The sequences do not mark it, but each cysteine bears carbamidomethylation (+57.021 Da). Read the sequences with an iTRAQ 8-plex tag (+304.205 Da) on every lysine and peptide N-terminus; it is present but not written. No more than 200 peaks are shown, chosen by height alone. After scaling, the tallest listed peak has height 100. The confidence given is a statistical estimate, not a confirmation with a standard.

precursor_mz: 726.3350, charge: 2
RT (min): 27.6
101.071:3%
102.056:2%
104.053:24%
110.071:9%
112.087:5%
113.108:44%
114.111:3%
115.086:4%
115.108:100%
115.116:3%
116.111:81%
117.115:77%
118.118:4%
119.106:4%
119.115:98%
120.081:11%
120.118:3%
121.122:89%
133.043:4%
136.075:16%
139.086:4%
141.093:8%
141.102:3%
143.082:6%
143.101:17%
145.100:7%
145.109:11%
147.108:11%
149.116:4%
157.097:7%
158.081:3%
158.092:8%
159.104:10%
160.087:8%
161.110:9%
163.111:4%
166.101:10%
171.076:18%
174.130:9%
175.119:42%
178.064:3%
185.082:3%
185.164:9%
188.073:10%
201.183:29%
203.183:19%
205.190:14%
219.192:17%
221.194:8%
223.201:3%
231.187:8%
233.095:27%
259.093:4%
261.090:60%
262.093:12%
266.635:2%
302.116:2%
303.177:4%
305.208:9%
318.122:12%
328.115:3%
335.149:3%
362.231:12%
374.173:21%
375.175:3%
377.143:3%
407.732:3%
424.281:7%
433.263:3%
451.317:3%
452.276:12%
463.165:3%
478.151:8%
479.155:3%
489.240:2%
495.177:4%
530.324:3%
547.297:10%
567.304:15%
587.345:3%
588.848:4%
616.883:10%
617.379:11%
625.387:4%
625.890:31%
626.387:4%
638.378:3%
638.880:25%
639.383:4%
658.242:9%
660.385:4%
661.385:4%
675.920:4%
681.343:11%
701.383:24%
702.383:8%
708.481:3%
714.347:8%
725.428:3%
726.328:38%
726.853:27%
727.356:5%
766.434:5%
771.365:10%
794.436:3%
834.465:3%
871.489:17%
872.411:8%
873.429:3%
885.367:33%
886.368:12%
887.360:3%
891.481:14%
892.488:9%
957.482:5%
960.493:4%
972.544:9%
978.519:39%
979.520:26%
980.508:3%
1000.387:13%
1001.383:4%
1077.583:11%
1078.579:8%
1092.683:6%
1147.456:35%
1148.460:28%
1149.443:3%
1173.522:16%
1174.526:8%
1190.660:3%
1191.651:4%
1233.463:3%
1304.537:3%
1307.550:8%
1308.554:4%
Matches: {"FDNLYCCR": "99%"}
Modifications: only the fixed ones; Chemical formula: C55[13C]7H94N17[15N]O18S2; Monoisotopic mass: 1450.6640 Da; Precursor error: -5.9 ppm; Intensity explained: 42%; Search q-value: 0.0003
Annotation: 115.108 reporter | 119.115 reporter | 121.122 reporter | 116.111 reporter | 117.115 reporter | 113.108 reporter | 175.119 y1 | 885.367 y6 | 136.075 immonium Y | 567.304 b2 | 1000.387 y7 | 886.368 y6 iso1 | 318.122 y2-NH3 | 452.276 b1 | 681.343 b3 | 305.208 tag ion | 658.242 y4 | 158.092 y1-NH3 | 478.151 y3-NH3 | 424.281 a1 | 112.087 immonium R-NH3 | 766.434 a4 | 957.482 b5 | 1001.383 y7 iso1 | 495.177 y3 | 119.106 reporter | 133.043 immonium C(cam) | 118.118 reporter | 115.116 reporter | 479.155 y3-NH3 iso1 | 794.436 b4 | 335.149 y2 | 120.118 reporter | 114.111 reporter

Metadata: Digestion of the proteins employed trypsin. These spectra were measured on Q Exactive.